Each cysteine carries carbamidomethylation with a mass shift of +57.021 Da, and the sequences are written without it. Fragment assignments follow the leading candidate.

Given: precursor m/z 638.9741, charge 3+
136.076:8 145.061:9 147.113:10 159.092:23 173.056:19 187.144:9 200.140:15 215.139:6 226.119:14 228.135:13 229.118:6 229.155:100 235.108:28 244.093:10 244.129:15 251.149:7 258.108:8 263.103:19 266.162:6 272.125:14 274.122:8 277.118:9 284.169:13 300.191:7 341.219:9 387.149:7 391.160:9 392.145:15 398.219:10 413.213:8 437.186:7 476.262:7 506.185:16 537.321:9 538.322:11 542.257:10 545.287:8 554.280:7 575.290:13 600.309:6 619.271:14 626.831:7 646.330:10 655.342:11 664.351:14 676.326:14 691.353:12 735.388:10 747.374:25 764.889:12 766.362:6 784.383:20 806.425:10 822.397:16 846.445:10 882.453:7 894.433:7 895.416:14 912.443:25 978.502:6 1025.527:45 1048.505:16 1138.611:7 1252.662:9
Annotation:
  145.061 a2
  147.113 y1
  173.056 b2
  244.129 a3
  266.162 y2-H2O
  272.125 b3
  284.169 y2
  341.219 NIL internal
  387.149 b4
  391.160 FEN internal
  392.145 DFE internal
  413.213 y3
  506.185 DFEN internal
  542.257 y4
  626.831 y10 2+
  655.342 y5
  691.353 y11 2+
  764.889 y12 2+
  784.383 y6
  822.397 y13 2+
  894.433 y7-H2O
  895.416 y7-NH3
  912.443 y7
  1025.527 y8
  1138.611 y9
  1252.662 y10
Ranked matches: {"DGVDFENILQELEEHK": 0.99}
PTMs: none | Elemental formula: C83H127N21O31 | Calculated monoisotopic mass: 1913.9007 Da | Bonds covered: 14 of 15 | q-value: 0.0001 | Protein match: KASH domain-containing protein (PSYICH_LOCUS12718, A0A9P0D983) | Location: 5786-5801 | Species: Psylliodes chrysocephalus | Order taken from the database: D1-G2

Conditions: Sample from Psylliodes chrysocephalus. Experimental condition: material: whole body, adult females (pool of 4). The digestion used trypsin. Instrument: Q Exactive (fragmentation by HCD).